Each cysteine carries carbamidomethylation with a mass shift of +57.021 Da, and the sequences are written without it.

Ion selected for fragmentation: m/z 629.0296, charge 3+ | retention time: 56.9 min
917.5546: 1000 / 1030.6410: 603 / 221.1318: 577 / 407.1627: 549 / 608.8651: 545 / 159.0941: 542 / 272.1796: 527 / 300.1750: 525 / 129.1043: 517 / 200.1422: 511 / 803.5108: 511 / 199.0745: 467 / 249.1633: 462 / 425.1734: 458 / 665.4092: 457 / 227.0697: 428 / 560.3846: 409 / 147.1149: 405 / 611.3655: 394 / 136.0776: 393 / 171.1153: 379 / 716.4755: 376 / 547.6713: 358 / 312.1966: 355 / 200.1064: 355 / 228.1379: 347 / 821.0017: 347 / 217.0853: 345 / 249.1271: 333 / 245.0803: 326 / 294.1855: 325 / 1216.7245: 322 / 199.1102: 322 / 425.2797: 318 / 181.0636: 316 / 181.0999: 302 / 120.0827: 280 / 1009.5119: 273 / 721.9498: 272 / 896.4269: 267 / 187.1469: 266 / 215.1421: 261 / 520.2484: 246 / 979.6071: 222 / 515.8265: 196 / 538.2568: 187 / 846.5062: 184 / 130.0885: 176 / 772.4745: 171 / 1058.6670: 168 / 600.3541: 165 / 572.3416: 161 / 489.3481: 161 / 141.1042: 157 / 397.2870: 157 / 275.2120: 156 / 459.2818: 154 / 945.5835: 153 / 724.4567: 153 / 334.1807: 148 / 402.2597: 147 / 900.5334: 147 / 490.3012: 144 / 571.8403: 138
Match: EDPTLLWINSGVATLKK 99%
Mods: none
Formula: C86H141N21O26
Theoretical neutral mass: 1884.0357 Da
Precursor mass error: +16.6 ppm
Share of listed intensity explained: 70%
Backbone bonds with an ion: 13 of 16
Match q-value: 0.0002
Precursor neutral mass: 1884.067 Da
Stretches of unproven order: E1-D2, G11-V12, T14-L15
Fragment annotation: 129.1043 -> y1-H2O, 130.0885 -> y1-NH3, 147.1149 -> y1, 159.0941 -> immonium W, 171.1153 -> VA internal, 181.0999 -> PT-H2O internal, 187.1469 -> TL-CO internal, 199.1102 -> PT internal, 200.1422 -> IN-CO internal, 215.1421 -> TL internal, 217.0853 -> a2, 227.0697 -> b2-H2O, 228.1379 -> IN internal, 245.0803 -> b2, 272.1796 -> y5-NH3(2+), 275.2120 -> y2, 294.1855 -> PTL-H2O internal, 300.1750 -> LW internal, 312.1966 -> PTL internal, 402.2597 -> y8(2+), 425.1734 -> b4-H2O, 425.2797 -> PTLL internal, 459.2818 -> y9(2+), 489.3481 -> y4, 515.8265 -> y10(2+), 538.2568 -> b5-H2O, 547.6713 -> y15(3+), 560.3846 -> y5, 600.3541 -> y11-NH3(2+), 608.8651 -> y11(2+), 611.3655 -> PTLLW internal, 665.4092 -> y12(2+), 716.4755 -> y7, 721.9498 -> y13(2+), 772.4745 -> y14(2+), 803.5108 -> y8, 821.0017 -> y15(2+), 900.5334 -> y9-NH3, 917.5546 -> y9, 1030.6410 -> y10, 1216.7245 -> y11

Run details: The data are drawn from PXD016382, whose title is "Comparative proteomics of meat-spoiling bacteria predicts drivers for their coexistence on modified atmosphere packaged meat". The sample: material: bacterial cells; medium: meat simulation medium; time: exponential growth phase. Peptides were generated by digestion with trypsin. Tandem mass spectra were obtained on Q Exactive HF-X by means of HCD fragmentation.